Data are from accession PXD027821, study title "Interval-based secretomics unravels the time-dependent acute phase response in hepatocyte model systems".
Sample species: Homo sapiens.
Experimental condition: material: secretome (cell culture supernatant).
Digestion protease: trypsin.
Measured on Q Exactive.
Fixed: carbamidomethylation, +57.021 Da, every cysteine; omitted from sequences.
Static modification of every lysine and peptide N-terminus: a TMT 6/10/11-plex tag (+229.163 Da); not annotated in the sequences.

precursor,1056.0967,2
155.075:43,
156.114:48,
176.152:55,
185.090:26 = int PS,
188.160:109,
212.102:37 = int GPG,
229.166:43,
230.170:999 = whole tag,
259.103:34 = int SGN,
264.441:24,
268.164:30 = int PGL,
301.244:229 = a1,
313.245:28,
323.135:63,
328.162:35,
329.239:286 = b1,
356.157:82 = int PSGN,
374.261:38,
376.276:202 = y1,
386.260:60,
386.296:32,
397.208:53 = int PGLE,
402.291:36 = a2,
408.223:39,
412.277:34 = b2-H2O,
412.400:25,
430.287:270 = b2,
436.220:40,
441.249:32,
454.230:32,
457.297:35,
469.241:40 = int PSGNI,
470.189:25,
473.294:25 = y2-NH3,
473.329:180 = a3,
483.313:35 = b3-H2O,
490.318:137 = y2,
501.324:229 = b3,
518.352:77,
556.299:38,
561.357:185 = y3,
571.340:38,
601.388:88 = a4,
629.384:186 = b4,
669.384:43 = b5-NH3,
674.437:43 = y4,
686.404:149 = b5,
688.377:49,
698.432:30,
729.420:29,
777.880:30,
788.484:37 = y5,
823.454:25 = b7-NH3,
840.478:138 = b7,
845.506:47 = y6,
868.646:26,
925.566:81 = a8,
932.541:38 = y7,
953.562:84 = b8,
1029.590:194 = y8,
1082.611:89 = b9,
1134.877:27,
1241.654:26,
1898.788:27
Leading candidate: VTAQGPGLEPSGNIANK
Probability: 0.99
Modifications: only the fixed ones | Chemical formula: C86[13C]8H157N23[15N]2O29 | Calculated monoisotopic mass: 2110.1788 Da | Bonds covered: 15 of 16 | From protein: Filamin-A (FLNA, P21333) | Observed mass: 2110.179 Da | Order not shown by the fragments: P6-G7